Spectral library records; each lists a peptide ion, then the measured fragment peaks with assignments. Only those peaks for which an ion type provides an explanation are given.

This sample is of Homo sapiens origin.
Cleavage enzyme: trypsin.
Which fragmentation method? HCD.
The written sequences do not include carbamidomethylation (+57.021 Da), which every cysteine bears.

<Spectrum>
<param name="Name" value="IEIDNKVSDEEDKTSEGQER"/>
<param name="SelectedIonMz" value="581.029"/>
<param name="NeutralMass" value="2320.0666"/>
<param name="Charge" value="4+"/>
<peakList>
  <pt mz="175.121" rel_int="5" annotation="y1"/>
  <pt mz="215.141" rel_int="100" annotation="a2"/>
  <pt mz="243.135" rel_int="69" annotation="b2"/>
  <pt mz="342.215" rel_int="4" annotation="NKV internal"/>
  <pt mz="458.732" rel_int="5" annotation="y8-H2O(2+)"/>
  <pt mz="467.738" rel_int="8" annotation="y8(2+)"/>
  <pt mz="489.246" rel_int="36" annotation="y4"/>
  <pt mz="525.254" rel_int="9" annotation="y9(2+)"/>
  <pt mz="611.625" rel_int="5" annotation="b16(3+)"/>
  <pt mz="617.624" rel_int="33" annotation="y16(3+)"/>
  <pt mz="645.295" rel_int="8" annotation="y11-H2O(2+)"/>
  <pt mz="654.295" rel_int="23" annotation="y11(2+)"/>
  <pt mz="655.965" rel_int="37" annotation="y17(3+)"/>
  <pt mz="693.662" rel_int="80" annotation="y18(3+)"/>
  <pt mz="705.325" rel_int="46" annotation="y6"/>
  <pt mz="711.814" rel_int="8" annotation="y12(2+)"/>
  <pt mz="736.677" rel_int="60" annotation="y19(3+)"/>
  <pt mz="746.323" rel_int="8" annotation="y13-H2O(2+)"/>
  <pt mz="755.326" rel_int="74" annotation="y13(2+)"/>
  <pt mz="788.355" rel_int="7" annotation="y7-H2O"/>
  <pt mz="795.859" rel_int="8" annotation="y14-H2O(2+)"/>
  <pt mz="804.858" rel_int="72" annotation="y14(2+)"/>
  <pt mz="806.373" rel_int="74" annotation="y7"/>
  <pt mz="868.907" rel_int="7" annotation="y15(2+)"/>
  <pt mz="925.934" rel_int="9" annotation="y16(2+)"/>
  <pt mz="934.461" rel_int="7" annotation="y8"/>
  <pt mz="974.923" rel_int="8" annotation="y17-NH3(2+)"/>
  <pt mz="983.448" rel_int="14" annotation="y17(2+)"/>
</peakList>
</Spectrum>
Estimated confidence: 0.99

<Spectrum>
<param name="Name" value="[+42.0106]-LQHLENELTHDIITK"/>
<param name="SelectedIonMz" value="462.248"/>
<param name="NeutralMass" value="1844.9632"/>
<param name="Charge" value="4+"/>
<peakList>
  <pt mz="110.071" rel_int="20" annotation="H immonium"/>
  <pt mz="128.107" rel_int="39" annotation="a1"/>
  <pt mz="129.102" rel_int="16" annotation="y1-H2O"/>
  <pt mz="130.086" rel_int="12" annotation="y1-NH3"/>
  <pt mz="147.113" rel_int="15" annotation="y1"/>
  <pt mz="215.139" rel_int="5" annotation="LT internal"/>
  <pt mz="230.150" rel_int="6" annotation="y2-H2O"/>
  <pt mz="244.093" rel_int="5" annotation="EN internal"/>
  <pt mz="248.161" rel_int="22" annotation="y2"/>
  <pt mz="251.151" rel_int="3" annotation="HL internal"/>
  <pt mz="253.093" rel_int="7" annotation="HD internal"/>
  <pt mz="266.150" rel_int="5" annotation="b2-H2O"/>
  <pt mz="284.161" rel_int="4" annotation="b2"/>
  <pt mz="354.140" rel_int="7" annotation="THD internal"/>
  <pt mz="361.245" rel_int="6" annotation="y3"/>
  <pt mz="363.711" rel_int="5" annotation="y6(2+)"/>
  <pt mz="366.178" rel_int="4" annotation="HDI internal"/>
  <pt mz="403.208" rel_int="4" annotation="b3-H2O"/>
  <pt mz="414.234" rel_int="7" annotation="y7(2+)"/>
  <pt mz="421.219" rel_int="16" annotation="b3"/>
  <pt mz="458.221" rel_int="5" annotation="b11(3+)"/>
  <pt mz="467.225" rel_int="7" annotation="LTHD internal"/>
  <pt mz="474.328" rel_int="5" annotation="y4"/>
  <pt mz="479.262" rel_int="3" annotation="HDII internal"/>
  <pt mz="589.356" rel_int="7" annotation="y5"/>
  <pt mz="620.315" rel_int="100" annotation="b10-H2O(2+)"/>
  <pt mz="663.347" rel_int="5" annotation="b5"/>
  <pt mz="677.823" rel_int="5" annotation="b11-H2O(2+)"/>
  <pt mz="686.827" rel_int="7" annotation="b11(2+)"/>
  <pt mz="726.414" rel_int="8" annotation="y6"/>
  <pt mz="777.392" rel_int="3" annotation="b6"/>
  <pt mz="827.462" rel_int="8" annotation="y7"/>
  <pt mz="906.431" rel_int="4" annotation="b7"/>
</peakList>
</Spectrum>
Estimated confidence: 0.99

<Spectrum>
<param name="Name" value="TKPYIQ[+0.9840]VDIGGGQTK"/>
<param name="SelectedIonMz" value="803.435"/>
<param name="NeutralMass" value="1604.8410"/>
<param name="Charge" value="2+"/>
<peakList>
  <pt mz="129.103" rel_int="84" annotation="y1-H2O"/>
  <pt mz="136.076" rel_int="5" annotation="Y immonium"/>
  <pt mz="212.141" rel_int="14" annotation="b2-H2O"/>
  <pt mz="230.151" rel_int="37" annotation="b2"/>
  <pt mz="233.130" rel_int="33" annotation="PY-CO internal"/>
  <pt mz="243.136" rel_int="3" annotation="IQ[+0.9840] internal"/>
  <pt mz="248.162" rel_int="6" annotation="y2"/>
  <pt mz="261.125" rel_int="54" annotation="PY internal"/>
  <pt mz="374.210" rel_int="19" annotation="PYI internal"/>
  <pt mz="433.246" rel_int="2" annotation="y4"/>
  <pt mz="490.266" rel_int="9" annotation="b4"/>
  <pt mz="503.254" rel_int="19" annotation="PYIQ[+0.9840] internal"/>
  <pt mz="547.287" rel_int="33" annotation="y6"/>
  <pt mz="602.322" rel_int="11" annotation="PYIQ[+0.9840]V internal"/>
  <pt mz="660.373" rel_int="30" annotation="y7"/>
  <pt mz="679.855" rel_int="3" annotation="b13(2+)"/>
  <pt mz="688.862" rel_int="87" annotation="y13(2+)"/>
  <pt mz="717.351" rel_int="11" annotation="PYIQ[+0.9840]VD internal"/>
  <pt mz="752.906" rel_int="9" annotation="y14(2+)"/>
  <pt mz="775.399" rel_int="39" annotation="y8"/>
  <pt mz="874.469" rel_int="34" annotation="y9"/>
  <pt mz="946.496" rel_int="4" annotation="b8"/>
  <pt mz="985.503" rel_int="5" annotation="y10-H2O"/>
  <pt mz="1003.512" rel_int="54" annotation="y10"/>
  <pt mz="1116.598" rel_int="47" annotation="b10"/>
  <pt mz="1279.663" rel_int="19" annotation="y12"/>
  <pt mz="1358.695" rel_int="3" annotation="b13"/>
  <pt mz="1359.697" rel_int="4" annotation="y13-NH3"/>
  <pt mz="1376.718" rel_int="100" annotation="y13"/>
</peakList>
</Spectrum>
Estimated confidence: 0.99